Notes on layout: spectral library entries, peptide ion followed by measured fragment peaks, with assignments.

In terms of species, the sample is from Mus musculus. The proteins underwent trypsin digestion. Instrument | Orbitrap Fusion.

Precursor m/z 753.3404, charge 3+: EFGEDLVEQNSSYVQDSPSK
159.093;9
171.114;9
173.469;18
175.120;7
187.072;21
194.576;5
201.125;7
203.067;10
209.783;5
217.083;5
226.083;6
228.135;7
229.120;13
240.101;8
243.110;6
244.434;5
249.126;14 "a2"
252.895;5
257.127;9
258.157;15
259.111;8 "b2-H2O"
274.438;5
285.196;5
286.142;11
302.100;16 "internal GED"
316.150;9
331.200;21 "y3"
342.214;9
354.206;6
373.178;12
387.191;6
399.226;12
402.249;6
416.230;21
418.233;22 "y4"
427.401;6
445.179;6 "b4-H2O"
452.180;6 "internal NSSY"
473.251;100
474.248;26
482.475;7
482.577;8
484.212;15
502.218;29
512.310;11
514.256;10
515.248;6 "y5-H2O"
533.259;20 "y5"
542.186;8
549.325;9
559.797;13
560.201;19 "b5-H2O"
572.320;68
580.315;8
583.277;17
598.868;6
601.290;36
602.283;12
612.211;7
614.326;9
616.334;8
642.237;7
643.308;9 "y6-H2O"
644.294;17 "y6-NH3"
661.321;35 "y6"
673.285;8 "b6-H2O"
685.406;96
685.536;7
691.293;8 "b6"
696.360;11
714.372;25
724.385;7
744.380;8
760.393;35 "y7"
772.362;9 "b7-H2O"
790.371;12 "b7"
791.359;8
798.490;99
827.459;12
834.429;7
877.387;8
897.562;69
907.472;33
908.475;55
920.469;6
923.457;28 "y8"
924.446;15
969.507;8
974.384;12
1010.485;32 "y9"
1021.521;18
1022.521;25
1026.601;22
1033.508;8
1062.519;7
1083.625;53
1097.524;26 "y10"
1135.593;15
1211.561;12 "y11"
1263.671;8
Confidence in the match: secure

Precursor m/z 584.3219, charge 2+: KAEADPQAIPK
110.072;7
113.143;3
115.881;3
122.719;4
128.943;4
129.103;100 "y1-H2O"
130.086;6 "y1-NH3"
136.076;9
138.559;4
147.113;14 "y1"
157.134;7
157.359;5
175.120;6
176.920;4
183.114;5 "b2-NH3"
184.049;4
185.793;5
209.985;6
226.157;13 "y2-H2O"
244.167;89 "y2"
258.144;7
272.175;15
292.167;11
297.157;8 "internal PQA"
300.116;6
325.617;5
410.244;10 "internal PQAI"
478.072;6
480.122;5
502.787;6
505.264;8
515.252;24 "b5"
515.762;6
535.270;6
568.325;11
574.787;11
575.818;8 "p-NH3 2+"
576.310;7
653.404;15 "y6"
689.381;6
725.352;8
740.366;6 "b7"
768.419;8
796.400;10
804.416;10
811.401;23 "b8"
839.473;7 "y8"
853.442;7
875.453;46
924.488;43 "b9"
933.464;6
1039.552;15 "y10"
Confidence in the match: secure

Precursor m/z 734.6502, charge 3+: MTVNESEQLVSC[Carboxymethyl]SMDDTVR
159.114;2 "internal VS-CO"
160.080;2
173.129;1 "internal TV-CO"
173.498;4
175.120;7 "y1"
185.165;3 "internal LV-CO"
186.125;1 "internal VN-CO"
187.109;2 "internal VS"
197.130;2
201.125;3 "internal TV"
205.101;3 "a2"
213.161;4 "internal LV"
214.120;3 "internal VN"
214.156;1
215.085;4 "b2-H2O"
216.101;2 "internal NE-CO"
217.082;2 "internal ES"
221.060;6 "internal SC[Carboxymethyl]-CO"
230.116;2 "internal EQ-CO"
233.096;4 "b2"
244.094;4 "internal NE"
249.054;3 "internal SC[Carboxymethyl]"
258.108;3 "internal EQ"
274.189;2 "y2"
294.181;2
314.155;3 "b3-H2O"
343.156;2
345.143;4 "internal SEQ"
375.237;11 "y3"
387.164;3
396.168;4
428.262;2
439.203;5
446.208;3 "b4"
460.196;2
460.708;2
474.725;2
481.501;1
481.634;2
485.247;2
490.266;13 "y4"
533.313;2
557.245;3 "b5-H2O"
571.269;2
575.254;8 "b5"
585.750;2 "y10 2+"
587.275;2
605.294;18 "y5"
614.282;2
626.171;3
644.266;3
662.287;3 "b6"
725.866;2
736.336;16 "y6"
756.297;2
773.329;4
788.360;2
791.333;7 "b7"
792.325;2
800.385;2
808.355;3
814.405;5
823.368;36 "y7"
827.335;5
883.409;4
884.368;2
885.394;2
901.394;10
902.373;7
919.391;26 "b8"
934.478;3
940.417;6
961.413;3
984.384;27 "y8"
997.431;3
1005.510;2
1014.468;9 "b9-H2O"
1032.475;13 "b9"
1053.475;8
1071.416;100 "y9"
1105.501;2
1107.554;3
1152.531;3
1168.644;2
1170.485;24 "y10"
1197.569;3
1218.604;2
1254.622;3
1283.568;4 "y11"
Confidence in the match: secure